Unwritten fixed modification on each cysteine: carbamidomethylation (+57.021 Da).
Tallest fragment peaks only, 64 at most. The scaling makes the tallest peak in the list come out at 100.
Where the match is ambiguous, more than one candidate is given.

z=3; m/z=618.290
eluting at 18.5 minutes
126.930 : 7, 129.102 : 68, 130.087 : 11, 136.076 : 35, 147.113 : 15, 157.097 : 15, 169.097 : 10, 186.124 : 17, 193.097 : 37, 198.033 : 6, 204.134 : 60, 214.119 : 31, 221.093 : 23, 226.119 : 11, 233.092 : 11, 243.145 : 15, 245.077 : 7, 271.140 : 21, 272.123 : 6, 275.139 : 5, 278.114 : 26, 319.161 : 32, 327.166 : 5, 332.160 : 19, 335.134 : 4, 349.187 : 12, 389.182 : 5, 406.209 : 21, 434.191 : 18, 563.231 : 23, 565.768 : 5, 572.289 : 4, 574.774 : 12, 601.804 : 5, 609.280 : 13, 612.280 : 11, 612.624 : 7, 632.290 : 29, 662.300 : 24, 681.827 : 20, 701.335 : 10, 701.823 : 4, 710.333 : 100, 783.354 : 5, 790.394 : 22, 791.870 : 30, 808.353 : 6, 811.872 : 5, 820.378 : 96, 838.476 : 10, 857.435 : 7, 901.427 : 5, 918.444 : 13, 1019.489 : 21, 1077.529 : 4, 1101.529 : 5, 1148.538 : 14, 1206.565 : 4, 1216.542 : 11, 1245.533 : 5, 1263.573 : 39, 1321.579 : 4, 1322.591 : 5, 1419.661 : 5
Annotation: y1-H2O at 129.10 | y1-NH3 at 130.09 | imm. Y at 136.08 | y1 at 147.11 | int. GV at 157.10 | a3 at 186.12 | int. GY-CO at 193.10 | y2 at 204.13 | b3 at 214.12 | int. GY at 221.09 | a4 at 243.15 | int. DE at 245.08 | b4 at 271.14 | int. GVD at 272.12 | int. GYG at 278.11 | y3 at 319.16 | y4 at 434.19 | y5 at 563.23 | y10-H2O²⁺ at 565.77 | b7-H2O at 572.29 | y10²⁺ at 574.77 | precursor-H2O³⁺ at 612.28 | precursor-NH3³⁺ at 612.62 | y11²⁺ at 632.29 | y6 at 662.30 | y12²⁺ at 681.83 | b14-H2O²⁺ at 701.34 | b14-NH3²⁺ at 701.82 | b14²⁺ at 710.33 | y14-NH3²⁺ at 783.35 | y7 at 790.39 | y14²⁺ at 791.87 | y15-NH3²⁺ at 811.87 | y15²⁺ at 820.38 | y8-NH3 at 901.43 | y8 at 918.44 | y9 at 1019.49 | y10 at 1148.54 | y11 at 1263.57 | b14 at 1419.66
Proposed peptides:
1. GGVGYGVDETQKVEDDGK [firm, 99%]
PTMs: none | Calculated mass: 1851.8487 Da | Cleavages seen: 14 of 17

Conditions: Digested with trypsin. Fragmentation type: HCD.